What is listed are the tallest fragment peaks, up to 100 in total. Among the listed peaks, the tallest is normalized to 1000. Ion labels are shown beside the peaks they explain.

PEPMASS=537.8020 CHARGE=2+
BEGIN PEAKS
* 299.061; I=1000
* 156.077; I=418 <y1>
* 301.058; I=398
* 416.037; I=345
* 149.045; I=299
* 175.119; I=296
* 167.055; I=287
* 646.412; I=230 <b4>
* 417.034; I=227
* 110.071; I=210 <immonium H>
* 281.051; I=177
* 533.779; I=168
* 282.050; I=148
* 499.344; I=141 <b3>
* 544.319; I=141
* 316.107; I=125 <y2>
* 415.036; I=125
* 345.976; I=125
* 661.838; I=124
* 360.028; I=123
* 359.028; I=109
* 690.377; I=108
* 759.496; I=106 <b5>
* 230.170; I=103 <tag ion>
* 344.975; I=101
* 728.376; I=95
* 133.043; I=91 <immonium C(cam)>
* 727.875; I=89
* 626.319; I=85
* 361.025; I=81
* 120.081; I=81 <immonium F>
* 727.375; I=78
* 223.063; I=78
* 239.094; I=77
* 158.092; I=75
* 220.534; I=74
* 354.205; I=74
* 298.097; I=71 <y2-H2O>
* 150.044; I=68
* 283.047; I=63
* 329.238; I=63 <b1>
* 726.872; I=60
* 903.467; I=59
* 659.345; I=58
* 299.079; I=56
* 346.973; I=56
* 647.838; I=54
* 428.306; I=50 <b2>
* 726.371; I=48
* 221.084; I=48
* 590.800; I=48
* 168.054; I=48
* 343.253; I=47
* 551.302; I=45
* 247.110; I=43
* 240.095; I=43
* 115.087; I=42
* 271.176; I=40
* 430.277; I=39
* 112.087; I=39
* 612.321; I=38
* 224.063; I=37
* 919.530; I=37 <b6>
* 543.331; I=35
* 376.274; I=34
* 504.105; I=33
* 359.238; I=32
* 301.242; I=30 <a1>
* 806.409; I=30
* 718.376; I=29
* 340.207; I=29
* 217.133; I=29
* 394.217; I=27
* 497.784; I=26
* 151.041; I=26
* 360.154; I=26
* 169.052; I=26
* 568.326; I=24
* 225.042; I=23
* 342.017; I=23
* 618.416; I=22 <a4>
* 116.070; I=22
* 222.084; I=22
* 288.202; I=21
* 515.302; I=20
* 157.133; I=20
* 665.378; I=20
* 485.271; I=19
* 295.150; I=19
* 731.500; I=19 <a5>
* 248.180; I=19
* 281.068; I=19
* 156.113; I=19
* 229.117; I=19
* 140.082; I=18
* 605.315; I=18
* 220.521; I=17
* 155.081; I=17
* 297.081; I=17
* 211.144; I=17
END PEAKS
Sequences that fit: {"(+229.16)-VVAFIC(+57.02)H": "98%"}
Calculated monoisotopic mass: 1073.5895 Da; Precursor mass error: -0.0 ppm; Intensity explained: 20%; Species: Oceanidesulfovibrio marinus; Observed mass: 1073.589 Da; Order not shown by the fragments: none

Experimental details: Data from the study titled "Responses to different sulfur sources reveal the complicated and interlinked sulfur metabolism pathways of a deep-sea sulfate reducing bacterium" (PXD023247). Species: Oceanidesulfovibrio marinus. Protease used: trypsin. Recorded with HCD fragmentation (instrument: Q Exactive Plus).